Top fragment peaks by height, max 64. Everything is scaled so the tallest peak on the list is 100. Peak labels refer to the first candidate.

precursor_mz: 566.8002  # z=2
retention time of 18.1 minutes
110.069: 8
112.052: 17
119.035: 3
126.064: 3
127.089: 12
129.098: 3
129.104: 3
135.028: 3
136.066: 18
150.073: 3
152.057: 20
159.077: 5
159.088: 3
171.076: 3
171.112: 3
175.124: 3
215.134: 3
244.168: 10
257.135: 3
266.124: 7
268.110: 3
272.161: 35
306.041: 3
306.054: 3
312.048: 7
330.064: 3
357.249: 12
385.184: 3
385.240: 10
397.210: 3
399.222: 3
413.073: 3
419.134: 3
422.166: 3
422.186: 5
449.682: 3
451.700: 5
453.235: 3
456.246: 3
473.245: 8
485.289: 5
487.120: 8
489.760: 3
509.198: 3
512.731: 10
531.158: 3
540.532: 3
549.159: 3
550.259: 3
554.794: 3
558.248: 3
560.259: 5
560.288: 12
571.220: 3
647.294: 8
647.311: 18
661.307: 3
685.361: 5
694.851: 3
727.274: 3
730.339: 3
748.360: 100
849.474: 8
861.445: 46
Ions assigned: 473.245 (y4) | 560.288 (y5) | 647.311 (y6) | 748.360 (y7) | 861.445 (y8) | 159.077 (b2) | 272.161 (b3) | 385.240 (b4) | 730.339 (y7-H2O) | 244.168 (a3) | 357.249 (a4) | 171.112 (int(GL))
Peptide candidates: {"TGLITSSNPSR": 0.98}
Formula: C46H81N15O18
Calculated mass: 1131.5884 Da
Precursor neutral mass: 1131.586 Da

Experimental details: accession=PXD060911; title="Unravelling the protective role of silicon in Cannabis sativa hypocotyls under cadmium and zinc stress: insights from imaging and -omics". Species sampled: Cannabis sativa. Sample conditions: material: hypocotyl; treatment: control. Protease: trypsin. Which instrument and fragmentation? TripleTOF 6600 and CID.